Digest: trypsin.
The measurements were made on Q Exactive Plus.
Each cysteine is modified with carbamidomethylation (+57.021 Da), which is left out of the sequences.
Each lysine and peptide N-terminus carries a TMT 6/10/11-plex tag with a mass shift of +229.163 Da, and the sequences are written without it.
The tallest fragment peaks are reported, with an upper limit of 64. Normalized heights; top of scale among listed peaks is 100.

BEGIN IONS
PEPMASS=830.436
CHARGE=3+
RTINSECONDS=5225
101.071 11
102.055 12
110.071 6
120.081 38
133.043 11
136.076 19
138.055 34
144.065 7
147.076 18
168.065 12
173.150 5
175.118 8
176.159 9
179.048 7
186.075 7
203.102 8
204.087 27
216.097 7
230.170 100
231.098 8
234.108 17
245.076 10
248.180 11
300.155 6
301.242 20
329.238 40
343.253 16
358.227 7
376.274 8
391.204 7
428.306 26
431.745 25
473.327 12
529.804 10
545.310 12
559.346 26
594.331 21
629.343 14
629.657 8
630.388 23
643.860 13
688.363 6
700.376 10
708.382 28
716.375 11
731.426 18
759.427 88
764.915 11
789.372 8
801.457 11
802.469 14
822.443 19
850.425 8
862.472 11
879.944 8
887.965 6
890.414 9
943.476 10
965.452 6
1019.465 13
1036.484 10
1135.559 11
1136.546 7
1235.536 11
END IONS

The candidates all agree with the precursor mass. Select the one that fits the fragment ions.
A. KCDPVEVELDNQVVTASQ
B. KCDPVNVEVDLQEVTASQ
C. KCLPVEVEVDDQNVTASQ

Choose A, KCDPVEVELDNQVVTASQ.

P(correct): 99%
Fragment assignments: 101.071 [immonium Q], 102.055 [immonium E], 133.043 [immonium C(cam)], 147.076 [y1], 216.097 [y2-H2O], 230.170 [whole tag], 234.108 [y2], 431.745 [b3++], 529.804 [b5++], 594.331 [b6++], 643.860 [b7++], 708.382 [b8++], 764.915 [b9++], 822.443 [b10++], 862.472 [b3], 943.476 [b12++]